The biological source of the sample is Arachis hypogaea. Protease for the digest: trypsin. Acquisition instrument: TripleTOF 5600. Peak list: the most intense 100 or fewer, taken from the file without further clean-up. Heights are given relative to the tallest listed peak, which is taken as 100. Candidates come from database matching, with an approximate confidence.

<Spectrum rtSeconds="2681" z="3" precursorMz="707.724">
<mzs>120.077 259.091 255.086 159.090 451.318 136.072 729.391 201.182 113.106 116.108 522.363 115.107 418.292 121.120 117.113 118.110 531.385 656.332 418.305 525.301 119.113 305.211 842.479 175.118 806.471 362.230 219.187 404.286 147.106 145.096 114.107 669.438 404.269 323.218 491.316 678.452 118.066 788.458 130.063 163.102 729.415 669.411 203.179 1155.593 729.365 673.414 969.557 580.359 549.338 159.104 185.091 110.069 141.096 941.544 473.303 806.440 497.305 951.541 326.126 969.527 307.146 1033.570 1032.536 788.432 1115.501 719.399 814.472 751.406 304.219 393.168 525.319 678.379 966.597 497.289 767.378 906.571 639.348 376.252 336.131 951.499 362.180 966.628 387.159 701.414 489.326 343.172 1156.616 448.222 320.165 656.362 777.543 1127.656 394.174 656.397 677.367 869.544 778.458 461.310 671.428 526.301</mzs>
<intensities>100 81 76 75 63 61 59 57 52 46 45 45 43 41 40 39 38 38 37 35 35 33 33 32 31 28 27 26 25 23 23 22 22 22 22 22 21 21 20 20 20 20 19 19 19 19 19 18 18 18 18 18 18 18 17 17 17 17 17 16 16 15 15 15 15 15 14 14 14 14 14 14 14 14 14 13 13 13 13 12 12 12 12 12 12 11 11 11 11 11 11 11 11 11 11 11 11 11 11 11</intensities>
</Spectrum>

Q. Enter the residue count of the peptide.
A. Residue count: 13.

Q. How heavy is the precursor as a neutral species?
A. 2120.150 Da. Working: subtract the proton mass 1.00728 from the m/z, then multiply by 3.

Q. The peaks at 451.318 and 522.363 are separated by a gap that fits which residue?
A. Gap 71.045: alanine (A), residue mass 71.037.

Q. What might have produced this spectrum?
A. (+304.21)-VSVESYWPSLFAK(+304.21)
Confidence: very high, 99%
Alternatives: nothing close

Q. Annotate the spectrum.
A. 451.32 [y1]; 522.36 [y2]; 669.41 [y3]; 869.54 [y5]; 966.60 [y6]; 404.29 [b1]; 491.32 [b2]; 806.47 [b5]; 969.53 [b6]; 1155.59 [b7]; 473.30 [b2-H2O]; 701.41 [b4-H2O]; 788.46 [b5-H2O]; 951.50 [b6-H2O]; 159.09 [immonium W]; 113.11 [reporter ion]; 114.11 [reporter ion]; 115.11 [reporter ion]; 116.11 [reporter ion]; 117.11 [reporter ion]; 118.11 [reporter ion]; 119.11 [reporter ion]; 121.12 [reporter ion]

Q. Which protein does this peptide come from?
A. 60S acidic ribosomal protein (Ahy_A06g027731, A0A445CPM4), residues 36 to 48.

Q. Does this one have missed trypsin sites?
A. The peptide contains none.